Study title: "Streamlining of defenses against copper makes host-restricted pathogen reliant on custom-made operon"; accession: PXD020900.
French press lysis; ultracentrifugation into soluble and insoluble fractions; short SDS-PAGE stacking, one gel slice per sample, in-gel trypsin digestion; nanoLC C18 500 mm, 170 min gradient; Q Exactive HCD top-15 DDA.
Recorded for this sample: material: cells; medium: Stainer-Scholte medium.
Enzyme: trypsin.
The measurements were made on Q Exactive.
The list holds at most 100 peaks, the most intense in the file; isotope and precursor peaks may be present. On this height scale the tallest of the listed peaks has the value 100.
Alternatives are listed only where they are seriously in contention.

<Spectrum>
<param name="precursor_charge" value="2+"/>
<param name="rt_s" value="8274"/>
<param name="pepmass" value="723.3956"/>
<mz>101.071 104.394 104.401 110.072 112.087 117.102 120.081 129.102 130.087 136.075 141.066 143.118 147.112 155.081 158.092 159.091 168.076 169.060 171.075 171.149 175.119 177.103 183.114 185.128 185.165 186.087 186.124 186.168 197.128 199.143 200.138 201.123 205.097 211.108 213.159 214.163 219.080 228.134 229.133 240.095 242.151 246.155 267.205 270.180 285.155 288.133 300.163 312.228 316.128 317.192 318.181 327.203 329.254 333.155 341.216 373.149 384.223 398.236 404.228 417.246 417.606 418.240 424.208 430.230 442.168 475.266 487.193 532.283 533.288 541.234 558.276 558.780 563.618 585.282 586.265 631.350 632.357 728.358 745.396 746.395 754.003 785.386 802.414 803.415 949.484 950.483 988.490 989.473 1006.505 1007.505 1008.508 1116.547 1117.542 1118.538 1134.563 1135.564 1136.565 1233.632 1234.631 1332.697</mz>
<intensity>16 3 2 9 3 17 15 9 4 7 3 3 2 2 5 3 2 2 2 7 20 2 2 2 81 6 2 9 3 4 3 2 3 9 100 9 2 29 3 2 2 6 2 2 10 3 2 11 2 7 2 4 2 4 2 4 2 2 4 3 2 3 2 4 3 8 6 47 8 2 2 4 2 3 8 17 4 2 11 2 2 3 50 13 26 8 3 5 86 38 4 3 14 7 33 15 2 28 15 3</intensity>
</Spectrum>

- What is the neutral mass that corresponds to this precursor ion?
  1444.777 Da, the result of (m/z minus 1.00728) times 2.

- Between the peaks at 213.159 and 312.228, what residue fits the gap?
  They sit 99.069 apart, and that matches valine (V) (residue mass 99.068).

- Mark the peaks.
  imm. Q = 101.071; imm. R-NH3 = 112.087; imm. F = 120.081; y1-NH3 = 158.092; internal-VV-CO = 171.149; y1 = 175.119; internal-GF-CO = 177.103; a2 = 185.165; internal-QG = 186.087; a2 iso1 = 186.168; internal-VV = 199.143; internal-VQ-CO = 200.138; internal-GF = 205.097; b2 = 213.159; b2 iso1 = 214.163; internal-VQ = 228.134; y2 = 246.155; internal-VQG = 285.155; y3-NH3 = 300.163; b3 = 312.228; y3 = 317.192; internal-VVQ = 327.203; internal-QGF = 333.155; internal-VVQG = 384.223; y4 = 418.240; y5 = 475.266; y6 = 532.283; y6 iso1 = 533.288; y12-H2O(2+) = 558.780; y7 = 631.350; y7 iso1 = 632.357; y8 = 745.396; y8 iso1 = 746.395; y9-NH3 = 785.386; y9 = 802.414; y9 iso1 = 803.415; y10 = 949.484; y10 iso1 = 950.483; y11-H2O = 988.490; y11-NH3 = 989.473; y11 = 1006.505; y11 iso1 = 1007.505; y11 iso2 = 1008.508; y12-H2O = 1116.547; y12-NH3 = 1117.542; y12-NH3 iso1 = 1118.538; y12 = 1134.563; y12 iso1 = 1135.564; y12 iso2 = 1136.565; y13 = 1233.632; y13 iso1 = 1234.631; y14 = 1332.697

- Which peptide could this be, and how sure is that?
  IVVQGFGNVGGTAAR
Probability: 0.99

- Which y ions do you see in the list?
  y1, y2, y3, y4, y5, y6, y7, y8, y9, y10, y11, y12, y13 and y14.

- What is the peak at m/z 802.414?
  The peak at m/z 802.414 belongs to y9, i.e. the last 9 residues (GNVGGTAAR), charge 1+.